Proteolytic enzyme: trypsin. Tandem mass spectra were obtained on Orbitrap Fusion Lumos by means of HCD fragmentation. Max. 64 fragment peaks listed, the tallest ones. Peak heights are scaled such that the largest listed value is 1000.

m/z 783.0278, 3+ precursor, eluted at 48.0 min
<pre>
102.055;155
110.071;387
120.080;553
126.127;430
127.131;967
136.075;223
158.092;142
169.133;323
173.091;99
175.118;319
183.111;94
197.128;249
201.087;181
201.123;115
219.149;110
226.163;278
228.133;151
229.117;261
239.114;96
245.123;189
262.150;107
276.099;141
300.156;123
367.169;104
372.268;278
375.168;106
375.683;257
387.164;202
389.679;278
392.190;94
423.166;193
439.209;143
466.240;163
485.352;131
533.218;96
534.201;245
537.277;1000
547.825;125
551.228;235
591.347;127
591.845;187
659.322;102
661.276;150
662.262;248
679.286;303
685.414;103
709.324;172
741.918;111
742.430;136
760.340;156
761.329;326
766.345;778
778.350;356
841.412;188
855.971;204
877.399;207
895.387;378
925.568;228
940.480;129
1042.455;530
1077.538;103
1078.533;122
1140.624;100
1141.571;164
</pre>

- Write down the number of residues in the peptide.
  It has 21 residues.

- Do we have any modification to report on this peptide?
  Reportable modification: yes; oxidation on M4.

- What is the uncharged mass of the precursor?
  With 1.00728 as the proton mass, (m/z − 1.00728) × 3 = 2346.062 Da.

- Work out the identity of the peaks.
  * 175.118 = y1+
* 262.150 = y2+
* 466.240 = y4+
* 537.277 = y5+
* 709.324 = y7+
* 766.345 = y8+
* 895.387 = y9+
* 1042.455 = y10+
* 551.228 = b4+
* 679.286 = b5+
* 778.350 = b6+
* 158.092 = y1-NH3+
* 245.123 = y2-NH3+
* 392.190 = y3-NH3+
* 239.114 = b2-H2O+
* 387.164 = b3-NH3+
* 533.218 = b4-H2O+
* 534.201 = b4-NH3+
* 661.276 = b5-H2O+
* 662.262 = b5-NH3+
* 760.340 = b6-H2O+
* 761.329 = b6-NH3+
* 173.091 = internal EA-CO
* 201.087 = internal EA
* 201.123 = internal VE-CO
* 228.133 = internal QV
* 229.117 = internal VE
* 276.099 = internal M(+15.99)Q
* 300.156 = internal VEA
* 375.168 = internal M(+15.99)QV
* 423.166 = internal QFM(+15.99)
* 102.055 = E immonium
* 120.080 = F immonium

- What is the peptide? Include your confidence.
  1. QQFM(+15.99)QVVEAEVFEGGDAGFSR | high, 99%